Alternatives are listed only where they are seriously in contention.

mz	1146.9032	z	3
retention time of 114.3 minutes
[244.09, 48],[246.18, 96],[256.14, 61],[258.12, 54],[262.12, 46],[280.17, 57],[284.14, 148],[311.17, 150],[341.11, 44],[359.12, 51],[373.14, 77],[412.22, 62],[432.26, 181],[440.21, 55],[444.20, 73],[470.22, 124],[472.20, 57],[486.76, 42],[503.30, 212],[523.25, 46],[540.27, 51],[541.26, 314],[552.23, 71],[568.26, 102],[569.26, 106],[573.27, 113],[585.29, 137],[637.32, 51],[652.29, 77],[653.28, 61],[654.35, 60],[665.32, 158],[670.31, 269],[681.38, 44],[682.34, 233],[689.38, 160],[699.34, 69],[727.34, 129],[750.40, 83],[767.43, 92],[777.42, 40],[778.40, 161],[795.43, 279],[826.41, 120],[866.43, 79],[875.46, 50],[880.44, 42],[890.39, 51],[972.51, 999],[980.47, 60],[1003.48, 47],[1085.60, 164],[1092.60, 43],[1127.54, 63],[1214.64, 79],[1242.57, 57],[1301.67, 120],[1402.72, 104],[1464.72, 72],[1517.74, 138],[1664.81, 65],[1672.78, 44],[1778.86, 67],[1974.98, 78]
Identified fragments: {"y2 +VK": 246.18, "y3 +W": 432.26, "y4 +A": 503.30, "y5 +W": 689.38, "y6 +W": 875.46, "y7 +P": 972.51, "y7 2+": 486.76, "y8 +I": 1085.60, "y9 +E": 1214.64, "y10 +S": 1301.67, "y11 +T": 1402.72, "y12 +D": 1517.74, "y13 +F": 1664.81, "y14 +N": 1778.86, "y16 +PV": 1974.98, "b5": 585.29, "b6 +P": 682.34, "b7 +I": 795.43, "b10 +PSI": 1092.60, "b13 +NEE": 1464.72, "b5-NH3": 568.26, "b6-NH3": 665.32, "b7-H2O": 777.42, "b7-NH3": 778.40, "a6": 654.35, "a7": 767.43, "int(NE)": 244.09, "int(PW-CO)": 256.14, "int(WA)": 258.12, "int(NF)": 262.12, "int(PW)": 284.14, "int(PVN)": 311.17, "int(EDN-H2O)": 341.11, "int(EDN)": 359.12, "int(NEE)": 373.14, "int(PSIN)": 412.22, "int(DNPI)": 440.21, "int(WWA)": 444.20, "int(PWW)": 470.22, "int(LEDN)": 472.20, "int(PWWA)": 541.26, "int(PVNFD)": 573.27, "int(PSINEE)": 670.31, "int(PWWAW)": 727.34, "int(PWWAWV)": 826.41}
Top hit: LLEDNPIPSINEEPVNFDTSEIPWWAWVK
Confidence: 99%
Alternative assignments: none
Formula: C161H232N36O48
Calculated mass: 3437.6820 Da
Precursor error: +1.7 ppm
Share of listed intensity explained: 84%
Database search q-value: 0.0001
Measured neutral mass: 3437.688 Da

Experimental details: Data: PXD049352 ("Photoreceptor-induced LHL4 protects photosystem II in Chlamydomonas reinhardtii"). In terms of species, the sample is from Chlamydomonas reinhardtii. Enzymatic digestion was performed using trypsin. Data acquired on Orbitrap Exploris 480.